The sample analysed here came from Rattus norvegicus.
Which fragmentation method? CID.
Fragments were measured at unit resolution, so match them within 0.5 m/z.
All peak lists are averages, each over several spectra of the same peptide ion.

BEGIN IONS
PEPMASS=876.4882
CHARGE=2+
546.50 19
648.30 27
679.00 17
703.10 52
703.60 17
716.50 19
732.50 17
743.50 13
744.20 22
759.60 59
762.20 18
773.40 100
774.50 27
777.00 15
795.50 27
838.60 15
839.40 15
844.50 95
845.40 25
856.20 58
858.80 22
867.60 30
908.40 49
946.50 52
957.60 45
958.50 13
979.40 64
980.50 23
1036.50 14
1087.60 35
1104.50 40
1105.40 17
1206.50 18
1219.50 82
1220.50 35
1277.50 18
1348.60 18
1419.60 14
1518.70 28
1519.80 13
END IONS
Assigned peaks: 716.50 (y8), 773.40 (y9), 844.50 (y10), 957.60 (y11), 1104.50 (y12), 1219.50 (y13), 648.30 (b6), 795.50 (b7), 908.40 (b8), 979.40 (b9), 1036.50 (b10), 703.60 (b15^2+), 1518.70 (b16), 867.60 (parent-H2O^2+), 774.50 (y9 13C), 845.40 (y10 13C), 958.50 (y11 13C), 980.50 (b9 13C), 1105.40 (y12 13C), 1220.50 (y13 13C), 1519.80 (b16 13C)
Putative peptide: VSFAKDFLAGGVAAAISK
Reliability: 0.90
Modifications: none | Bond coverage: 8 of 17 | Taxon: Rattus norvegicus | Order not fixed by the main ion series: V1-K5, G11-A15, S17-K18